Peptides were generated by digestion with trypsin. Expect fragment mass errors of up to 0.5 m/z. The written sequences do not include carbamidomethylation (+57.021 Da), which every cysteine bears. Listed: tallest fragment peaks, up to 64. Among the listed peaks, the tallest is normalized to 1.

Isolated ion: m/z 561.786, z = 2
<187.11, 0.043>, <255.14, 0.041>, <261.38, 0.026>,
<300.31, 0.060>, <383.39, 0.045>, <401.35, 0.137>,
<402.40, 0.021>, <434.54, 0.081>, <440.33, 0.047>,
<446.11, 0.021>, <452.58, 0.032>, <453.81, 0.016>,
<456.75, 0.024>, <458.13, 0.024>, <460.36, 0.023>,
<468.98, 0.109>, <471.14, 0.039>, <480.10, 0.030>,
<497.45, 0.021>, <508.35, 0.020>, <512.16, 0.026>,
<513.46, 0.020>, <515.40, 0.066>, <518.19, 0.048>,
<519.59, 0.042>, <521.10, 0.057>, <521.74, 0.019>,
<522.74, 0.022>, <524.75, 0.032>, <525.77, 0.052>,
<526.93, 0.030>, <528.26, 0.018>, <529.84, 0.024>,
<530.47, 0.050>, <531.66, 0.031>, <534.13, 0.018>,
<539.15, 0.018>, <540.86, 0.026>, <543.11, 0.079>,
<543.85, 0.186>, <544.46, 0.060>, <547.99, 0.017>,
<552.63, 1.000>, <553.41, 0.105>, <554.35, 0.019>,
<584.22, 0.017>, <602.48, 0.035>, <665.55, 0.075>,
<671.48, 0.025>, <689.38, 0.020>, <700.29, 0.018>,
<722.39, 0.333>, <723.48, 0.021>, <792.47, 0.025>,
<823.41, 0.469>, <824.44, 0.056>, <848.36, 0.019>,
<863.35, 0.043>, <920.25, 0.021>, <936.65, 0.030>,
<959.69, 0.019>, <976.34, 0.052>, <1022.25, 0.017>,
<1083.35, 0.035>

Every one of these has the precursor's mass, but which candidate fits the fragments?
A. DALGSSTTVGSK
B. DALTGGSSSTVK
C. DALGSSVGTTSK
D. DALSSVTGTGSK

B, namely DALTGGSSSTVK. The counts of b and y ions that match are 8 for A, 15 for B, 8 for C and 6 for D.

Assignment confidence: firm
Peak annotations: 434.54 y4; 665.55 y7; 722.39 y8; 823.41 y9; 936.65 y10; 468.98 y10++; 187.11 b2; 300.31 b3; 401.35 b4; 515.40 b6; 602.48 b7; 689.38 b8; 383.39 b4-H2O; 440.33 b5-H2O; 497.45 b6-H2O; 671.48 b8-H2O; 552.63 precursor-H2O++; 402.40 b4 13C; 723.48 y8 13C; 824.44 y9 13C